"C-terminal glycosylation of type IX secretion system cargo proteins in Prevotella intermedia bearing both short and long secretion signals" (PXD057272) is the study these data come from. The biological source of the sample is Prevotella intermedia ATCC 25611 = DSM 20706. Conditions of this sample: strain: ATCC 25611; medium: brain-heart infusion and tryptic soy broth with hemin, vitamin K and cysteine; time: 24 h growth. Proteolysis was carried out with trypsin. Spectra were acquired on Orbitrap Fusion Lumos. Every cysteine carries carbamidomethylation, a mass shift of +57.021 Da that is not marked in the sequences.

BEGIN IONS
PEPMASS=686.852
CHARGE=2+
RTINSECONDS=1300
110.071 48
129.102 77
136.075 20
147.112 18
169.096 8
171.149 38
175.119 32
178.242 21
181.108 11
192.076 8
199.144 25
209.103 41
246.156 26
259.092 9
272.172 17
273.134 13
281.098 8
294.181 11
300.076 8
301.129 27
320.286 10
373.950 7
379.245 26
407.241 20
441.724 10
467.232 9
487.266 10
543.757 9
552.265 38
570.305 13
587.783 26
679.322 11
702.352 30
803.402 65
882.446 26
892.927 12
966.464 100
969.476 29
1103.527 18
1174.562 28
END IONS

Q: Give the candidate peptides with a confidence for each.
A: VVAHYTNVNEAR (almost certain)

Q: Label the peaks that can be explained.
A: 110.071 (imm. H) | 136.075 (imm. Y) | 171.149 (a(2)+) | 175.119 (y(1)+) | 181.108 (int(AH-CO)) | 199.144 (b(2)+) | 209.103 (int(AH)) | 246.156 (y(2)+) | 273.134 (int(HY-CO)) | 301.129 (int(HY)) | 379.245 (a(4)+) | 407.241 (b(4)+) | 543.757 (y(9)-NH3++) | 552.265 (y(9)++) | 570.305 (b(5)+) | 587.783 (y(10)++) | 702.352 (y(6)+) | 803.402 (y(7)+) | 966.464 (y(8)+) | 1103.527 (y(9)+) | 1174.562 (y(10)+)